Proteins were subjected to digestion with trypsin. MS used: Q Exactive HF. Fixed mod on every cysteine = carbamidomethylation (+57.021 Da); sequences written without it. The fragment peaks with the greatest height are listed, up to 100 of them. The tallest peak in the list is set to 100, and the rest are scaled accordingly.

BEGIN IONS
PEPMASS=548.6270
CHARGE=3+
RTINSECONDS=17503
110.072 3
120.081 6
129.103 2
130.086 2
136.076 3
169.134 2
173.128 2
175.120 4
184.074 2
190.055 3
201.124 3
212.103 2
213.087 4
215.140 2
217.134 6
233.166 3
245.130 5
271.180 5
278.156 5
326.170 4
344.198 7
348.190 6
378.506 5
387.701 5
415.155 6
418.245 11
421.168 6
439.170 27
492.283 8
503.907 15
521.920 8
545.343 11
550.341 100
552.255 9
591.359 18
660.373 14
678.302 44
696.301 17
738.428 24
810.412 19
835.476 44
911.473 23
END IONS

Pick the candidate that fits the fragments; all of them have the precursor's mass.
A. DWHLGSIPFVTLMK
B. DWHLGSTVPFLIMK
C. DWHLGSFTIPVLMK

Choose A, DWHLGSIPFVTLMK.

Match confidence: 0.99
Annotated peaks:
y2 278.156
y4 492.283
y5 591.359
y6 738.428
y7 835.476
y7^2 418.245
b3 439.170
b4 552.255
b6 696.301
y1-18 129.103
y1-17 130.086
b3-18 421.168
b6-18 678.302
int(SI-28) 173.128
int(SI) 201.124
int(TL) 215.140
int(PF-28) 217.134
int(PF) 245.130
int(PFV) 344.198
int(FVT) 348.190
H immonium 110.072
F immonium 120.081